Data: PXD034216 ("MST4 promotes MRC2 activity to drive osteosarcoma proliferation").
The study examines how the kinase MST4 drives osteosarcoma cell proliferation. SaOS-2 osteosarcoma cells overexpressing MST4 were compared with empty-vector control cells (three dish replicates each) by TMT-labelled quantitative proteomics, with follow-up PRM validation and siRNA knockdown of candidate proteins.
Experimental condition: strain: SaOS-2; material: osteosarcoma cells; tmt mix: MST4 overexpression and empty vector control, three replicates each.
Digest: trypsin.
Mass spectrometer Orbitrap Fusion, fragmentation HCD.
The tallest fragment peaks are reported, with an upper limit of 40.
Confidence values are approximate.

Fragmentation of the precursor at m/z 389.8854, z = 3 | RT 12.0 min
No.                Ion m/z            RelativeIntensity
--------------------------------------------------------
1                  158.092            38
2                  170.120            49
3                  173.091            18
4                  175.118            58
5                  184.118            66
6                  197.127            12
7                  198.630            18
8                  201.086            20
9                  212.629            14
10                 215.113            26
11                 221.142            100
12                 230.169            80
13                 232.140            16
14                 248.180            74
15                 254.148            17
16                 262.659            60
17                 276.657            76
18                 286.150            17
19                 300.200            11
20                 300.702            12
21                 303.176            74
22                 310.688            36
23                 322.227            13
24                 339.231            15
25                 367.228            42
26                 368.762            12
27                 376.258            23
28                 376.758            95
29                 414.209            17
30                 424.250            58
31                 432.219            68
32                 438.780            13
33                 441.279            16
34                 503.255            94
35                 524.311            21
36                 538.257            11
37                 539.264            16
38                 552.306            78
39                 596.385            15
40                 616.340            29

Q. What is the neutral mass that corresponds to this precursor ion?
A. It comes to 1166.634 Da, via (m/z − 1.00728) × 3.

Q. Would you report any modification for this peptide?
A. Affirmative: a TMT 6/10/11-plex tag on the N-terminus.

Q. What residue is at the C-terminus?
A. Residue: arginine (R).

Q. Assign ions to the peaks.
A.
y1-NH3+: 158.09
AE-CO internal: 173.09
y1+: 175.12
b1++: 184.12
AE internal: 201.09
b2++: 212.63
y2-NH3+: 215.11
tag ion: 230.17
y2+: 232.14
b3++: 276.66
y3-NH3+: 286.15
y3+: 303.18
a1+: 339.23
b1+: 367.23
y4-H2O+: 414.21
b2+: 424.25
y4+: 432.22
y5+: 503.26
a3+: 524.31
b3+: 552.31
y6+: 616.34

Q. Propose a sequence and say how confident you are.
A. [TMT6plex]-HGQLAEAGR - 0.99